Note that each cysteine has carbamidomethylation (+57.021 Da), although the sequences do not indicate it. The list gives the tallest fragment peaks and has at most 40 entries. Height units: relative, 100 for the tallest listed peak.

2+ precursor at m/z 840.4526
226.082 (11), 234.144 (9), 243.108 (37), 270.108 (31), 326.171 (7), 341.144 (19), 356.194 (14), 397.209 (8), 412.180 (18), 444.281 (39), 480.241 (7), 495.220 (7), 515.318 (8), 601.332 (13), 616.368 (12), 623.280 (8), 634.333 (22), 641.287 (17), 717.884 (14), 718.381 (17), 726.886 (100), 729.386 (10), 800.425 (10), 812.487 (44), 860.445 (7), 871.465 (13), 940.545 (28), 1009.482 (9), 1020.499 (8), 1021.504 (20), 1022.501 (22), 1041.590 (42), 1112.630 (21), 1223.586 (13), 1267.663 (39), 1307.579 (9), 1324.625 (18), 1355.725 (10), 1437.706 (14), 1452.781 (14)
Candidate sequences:
* AGVPGDAATGAPVTAPLSK: 99%
Modified residues: none
Molecular formula: C73H122N20O25
Theoretical neutral mass: 1678.8890 Da
Bonds covered: 10 of 18
Neutral mass: 1678.891 Da
Residues whose order the peaks leave open: A1-V3, G5-A7, G10-A11, P12-V13, P16-L17, S18-K19
Peak labels: 234.144 (y2), 270.108 (internal PGD), 341.144 (internal PGDA), 412.180 (internal PGDAA), 444.281 (y4), 515.318 (y5), 616.368 (y6), 717.884 (y16-18^2+), 718.381 (y16-17^2+), 726.886 (y16^2+), 812.487 (y8), 940.545 (y10), 1041.590 (y11), 1112.630 (y12), 1355.725 (y15), 1452.781 (y16)

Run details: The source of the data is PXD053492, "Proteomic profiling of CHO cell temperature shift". Species of origin: Cricetulus griseus. Experimental condition: strain: CHO-K1 (monoclonal antibody producing); material: cells; medium: SFM-II; treatment: temperature shift to 31 °C. Protein digestion was performed with trypsin. The instrument was Orbitrap Eclipse, and the fragmentation method was HCD.